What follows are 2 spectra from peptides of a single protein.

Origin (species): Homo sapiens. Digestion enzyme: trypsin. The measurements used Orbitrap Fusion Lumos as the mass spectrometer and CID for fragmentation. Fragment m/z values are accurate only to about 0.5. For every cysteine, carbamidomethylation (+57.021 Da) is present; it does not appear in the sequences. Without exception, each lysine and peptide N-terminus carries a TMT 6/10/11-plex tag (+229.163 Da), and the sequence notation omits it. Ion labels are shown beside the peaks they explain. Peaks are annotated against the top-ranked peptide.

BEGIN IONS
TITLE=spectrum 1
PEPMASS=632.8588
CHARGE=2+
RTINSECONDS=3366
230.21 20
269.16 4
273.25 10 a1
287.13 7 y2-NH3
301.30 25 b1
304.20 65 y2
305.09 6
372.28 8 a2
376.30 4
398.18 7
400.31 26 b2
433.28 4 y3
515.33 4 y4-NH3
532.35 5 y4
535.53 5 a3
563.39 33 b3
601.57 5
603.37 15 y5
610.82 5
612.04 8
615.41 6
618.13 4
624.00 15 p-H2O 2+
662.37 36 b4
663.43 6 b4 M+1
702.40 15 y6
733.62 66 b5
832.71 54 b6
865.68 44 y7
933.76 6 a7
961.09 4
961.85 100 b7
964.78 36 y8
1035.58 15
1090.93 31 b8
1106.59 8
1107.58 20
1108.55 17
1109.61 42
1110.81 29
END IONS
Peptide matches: {"AVYVAVEER": "confident"}

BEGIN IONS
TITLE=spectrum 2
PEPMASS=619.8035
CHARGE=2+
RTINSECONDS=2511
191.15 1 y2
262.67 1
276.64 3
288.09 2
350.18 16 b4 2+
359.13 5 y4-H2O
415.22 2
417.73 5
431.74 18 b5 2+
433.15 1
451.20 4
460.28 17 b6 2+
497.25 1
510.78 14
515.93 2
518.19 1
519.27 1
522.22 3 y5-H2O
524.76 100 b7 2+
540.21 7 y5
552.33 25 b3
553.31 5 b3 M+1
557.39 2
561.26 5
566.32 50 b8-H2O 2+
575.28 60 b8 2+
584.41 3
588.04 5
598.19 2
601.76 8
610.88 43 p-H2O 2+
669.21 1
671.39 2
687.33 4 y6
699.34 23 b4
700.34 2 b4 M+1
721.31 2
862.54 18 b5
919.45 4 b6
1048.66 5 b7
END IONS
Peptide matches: {"QGHFYGETA": "confident"}

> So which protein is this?
Polymeric immunoglobulin receptor (PIGR, P01833).

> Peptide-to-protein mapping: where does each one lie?
QGHFYGETA (548-556), AVYVAVEER (557-565).

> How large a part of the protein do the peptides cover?
That is 18 of 764 residues, so 2%.